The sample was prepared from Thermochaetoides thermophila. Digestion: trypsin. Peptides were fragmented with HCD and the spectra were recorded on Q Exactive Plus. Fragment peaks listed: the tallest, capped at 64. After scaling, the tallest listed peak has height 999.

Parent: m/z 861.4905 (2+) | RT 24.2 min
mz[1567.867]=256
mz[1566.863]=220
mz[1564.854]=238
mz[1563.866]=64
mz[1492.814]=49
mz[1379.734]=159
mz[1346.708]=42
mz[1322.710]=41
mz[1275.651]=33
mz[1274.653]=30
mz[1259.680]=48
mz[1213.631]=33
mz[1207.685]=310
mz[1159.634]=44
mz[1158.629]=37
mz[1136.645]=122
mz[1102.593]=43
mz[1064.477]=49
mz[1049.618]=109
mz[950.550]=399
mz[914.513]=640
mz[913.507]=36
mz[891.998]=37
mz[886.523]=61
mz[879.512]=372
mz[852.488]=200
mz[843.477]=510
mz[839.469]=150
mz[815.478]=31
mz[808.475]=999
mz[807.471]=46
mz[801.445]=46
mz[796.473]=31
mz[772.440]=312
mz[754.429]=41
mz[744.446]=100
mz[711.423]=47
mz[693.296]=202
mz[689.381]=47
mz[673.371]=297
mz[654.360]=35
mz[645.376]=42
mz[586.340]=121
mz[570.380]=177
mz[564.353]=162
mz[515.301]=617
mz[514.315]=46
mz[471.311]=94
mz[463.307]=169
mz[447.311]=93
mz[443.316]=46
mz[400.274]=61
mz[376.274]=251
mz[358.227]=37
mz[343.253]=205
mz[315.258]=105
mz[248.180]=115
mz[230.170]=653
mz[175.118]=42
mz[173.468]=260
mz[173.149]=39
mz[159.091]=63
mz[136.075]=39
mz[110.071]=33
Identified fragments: y1+ 376.274, y2+ 463.307, y3+ 564.353, y4+ 711.423, y5+ 808.475, y6+ 879.512, y7+ 950.550, y8+ 1049.618, y9+ 1136.645, y10+ 1207.685, y11+ 1322.710, y12+ 1379.734, b1+ 343.253, b2+ 400.274, b3+ 515.301, b4+ 586.340, b5+ 673.371, b6+ 772.440, b7+ 843.477, b8+ 914.513, b10+ 1158.629, b11+ 1259.680, b12+ 1346.708, b6-H2O+ 754.429, a1+ 315.258, a5+ 645.376, a6+ 744.446, a7+ 815.478, a8+ 886.523, parent-H2O++ 852.488, cleaved tag 230.170, b10+ iso1 1159.634
Candidate peptides:
- [TMT6plex]-LGDASVAAPFTSK[TMT6plex], probability 99%
Molecular formula: C72[13C]8H130N16[15N]2O23 | Calculated mass: 1720.9765 Da | Error: -5.9 ppm | Intensity explained: 73% | Backbone bonds with an ion: 12 of 12 | Protein match: Cation-transporting ATPase-like protein (CTHT_0032200, G0S4Z4) | Species: Chaetomium thermophilum | Residues the ladder does not order: none